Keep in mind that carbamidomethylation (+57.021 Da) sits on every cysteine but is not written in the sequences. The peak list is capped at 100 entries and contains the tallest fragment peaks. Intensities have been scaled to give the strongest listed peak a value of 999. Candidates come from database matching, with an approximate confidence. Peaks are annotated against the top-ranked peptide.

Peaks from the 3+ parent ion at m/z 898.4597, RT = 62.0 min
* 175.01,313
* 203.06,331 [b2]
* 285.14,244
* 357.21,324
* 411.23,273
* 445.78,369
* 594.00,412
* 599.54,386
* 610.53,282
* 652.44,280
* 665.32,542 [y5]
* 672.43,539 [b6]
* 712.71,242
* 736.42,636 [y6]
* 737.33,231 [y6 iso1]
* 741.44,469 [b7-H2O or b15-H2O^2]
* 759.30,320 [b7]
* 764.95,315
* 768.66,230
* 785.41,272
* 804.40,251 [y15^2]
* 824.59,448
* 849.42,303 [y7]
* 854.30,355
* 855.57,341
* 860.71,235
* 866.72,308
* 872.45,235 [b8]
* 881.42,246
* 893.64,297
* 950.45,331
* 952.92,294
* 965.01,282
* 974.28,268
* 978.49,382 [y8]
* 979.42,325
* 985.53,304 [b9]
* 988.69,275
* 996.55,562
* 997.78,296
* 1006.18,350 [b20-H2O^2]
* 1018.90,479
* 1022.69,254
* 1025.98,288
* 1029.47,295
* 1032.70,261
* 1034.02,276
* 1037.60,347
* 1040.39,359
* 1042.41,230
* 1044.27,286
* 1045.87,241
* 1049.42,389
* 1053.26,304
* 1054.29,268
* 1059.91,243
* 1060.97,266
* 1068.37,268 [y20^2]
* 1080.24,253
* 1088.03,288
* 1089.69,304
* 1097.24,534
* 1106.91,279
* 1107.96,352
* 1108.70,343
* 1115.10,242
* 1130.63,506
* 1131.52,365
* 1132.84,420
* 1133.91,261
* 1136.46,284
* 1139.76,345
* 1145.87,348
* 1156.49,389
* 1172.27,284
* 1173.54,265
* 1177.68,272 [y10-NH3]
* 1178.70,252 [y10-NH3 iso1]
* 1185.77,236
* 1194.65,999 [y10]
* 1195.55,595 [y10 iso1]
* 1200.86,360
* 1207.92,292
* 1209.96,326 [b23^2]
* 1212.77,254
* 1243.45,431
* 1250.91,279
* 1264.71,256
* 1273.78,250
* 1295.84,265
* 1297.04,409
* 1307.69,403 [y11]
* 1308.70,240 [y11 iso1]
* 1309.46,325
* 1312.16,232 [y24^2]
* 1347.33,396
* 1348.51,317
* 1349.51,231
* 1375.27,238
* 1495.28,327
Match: AMLQDISILTGGSVISEELAM(ox)ELEK - confident
Mods: oxidation on M21
Formula: C115H197N27O42S2
Monoisotopic mass: 2692.3551 Da
Intensity explained: 26%
Bonds covered: 15 of 24
Measured neutral mass: 2692.357 Da
Order not shown by the fragments: L3-D5, G11-V14, S16-E17, M21-L23, E24-K25

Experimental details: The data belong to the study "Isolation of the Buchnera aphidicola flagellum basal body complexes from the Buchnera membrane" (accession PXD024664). The specimen is from Buchnera aphidicola str. APS (Acyrthosiphon pisum). Conditions of this sample: strain: APS (symbiont of Acyrthosiphon pisum); material: Buchnera cells isolated from pea aphids; host: Acyrthosiphon pisum line LSR1, 4th instar. The digestion used trypsin. Spectra from Orbitrap Fusion. Expect fragment mass errors of up to 0.5 m/z.